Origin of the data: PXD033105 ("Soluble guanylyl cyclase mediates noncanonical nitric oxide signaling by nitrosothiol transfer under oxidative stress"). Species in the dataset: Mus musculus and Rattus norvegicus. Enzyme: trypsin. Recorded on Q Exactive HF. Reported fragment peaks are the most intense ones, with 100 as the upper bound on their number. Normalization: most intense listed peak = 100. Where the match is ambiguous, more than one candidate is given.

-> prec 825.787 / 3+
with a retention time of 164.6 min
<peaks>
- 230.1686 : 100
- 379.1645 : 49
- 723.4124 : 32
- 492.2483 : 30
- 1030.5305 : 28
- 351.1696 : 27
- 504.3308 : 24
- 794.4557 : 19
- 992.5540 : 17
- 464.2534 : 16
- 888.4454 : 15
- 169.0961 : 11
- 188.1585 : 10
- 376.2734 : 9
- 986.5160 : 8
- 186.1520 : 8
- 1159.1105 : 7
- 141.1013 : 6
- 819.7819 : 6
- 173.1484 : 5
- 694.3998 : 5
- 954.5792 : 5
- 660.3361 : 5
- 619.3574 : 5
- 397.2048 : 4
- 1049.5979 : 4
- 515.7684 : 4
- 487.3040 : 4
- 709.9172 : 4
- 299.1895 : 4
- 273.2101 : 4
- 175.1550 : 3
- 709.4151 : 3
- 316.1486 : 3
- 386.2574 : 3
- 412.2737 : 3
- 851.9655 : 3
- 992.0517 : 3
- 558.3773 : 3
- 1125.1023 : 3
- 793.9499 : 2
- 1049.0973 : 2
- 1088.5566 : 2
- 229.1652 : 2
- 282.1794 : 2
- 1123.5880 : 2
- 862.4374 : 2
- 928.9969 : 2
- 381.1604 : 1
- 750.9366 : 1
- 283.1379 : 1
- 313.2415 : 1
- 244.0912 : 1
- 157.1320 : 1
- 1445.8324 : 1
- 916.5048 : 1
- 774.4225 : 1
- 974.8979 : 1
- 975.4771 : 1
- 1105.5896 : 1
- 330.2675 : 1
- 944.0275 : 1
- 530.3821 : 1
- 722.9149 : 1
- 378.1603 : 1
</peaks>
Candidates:
* (tmt)-C(mmts)IPALDSLK(tmt)PANEDQK(tmt): 99%
PTMs: a TMT 6/10/11-plex tag on the N-terminus, methylthio (MMTS) blocking on C1, a TMT 6/10/11-plex tag on K9 and a TMT 6/10/11-plex tag on K16 | Chemical formula: C99[13C]12H186N23[15N]3O32S2 | Bonds covered: 13 of 15 | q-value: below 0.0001 | From protein: 60 kDa heat shock protein, mitochondrial (Hspd1, P63038) | Organism: Mus musculus | Precursor neutral mass: 2474.339 Da
Matched peaks:
| m/z | ion |
|---|---|
| 141.1013 | internal-PA-CO |
| 169.0961 | internal-PA |
| 230.1686 | intact tag |
| 244.0912 | internal-NE |
| 282.1794 | internal-IPA |
| 283.1379 | internal-PAN |
| 316.1486 | internal-LDS |
| 351.1696 | a1 |
| 376.2734 | y1 |
| 379.1645 | b1 |
| 397.2048 | internal-PALD |
| 464.2534 | a2 |
| 487.3040 | y2-NH3 |
| 492.2483 | b2 |
| 504.3308 | y2 |
| 515.7684 | y7(2+) |
| 558.3773 | internal-SLK(tmt) |
| 619.3574 | y3 |
| 660.3361 | b4 |
| 694.3998 | y8(2+) |
| 723.4124 | b9(2+) |
| 750.9366 | y9(2+) |
| 794.4557 | y10(2+) |
| 819.7819 | prec-H2O(3+) |
| 851.9655 | y11(2+) |
| 862.4374 | y5 |
| 888.4454 | b6 |
| 928.9969 | b13(2+) |
| 944.0275 | y13(2+) |
| 975.4771 | b7 |
| 986.5160 | b14(2+) |
| 992.5540 | y14(2+) |
| 1030.5305 | y7 |
| 1049.0973 | y15(2+) |
| 1049.5979 | y15(2+)+i |
| 1088.5566 | b8 |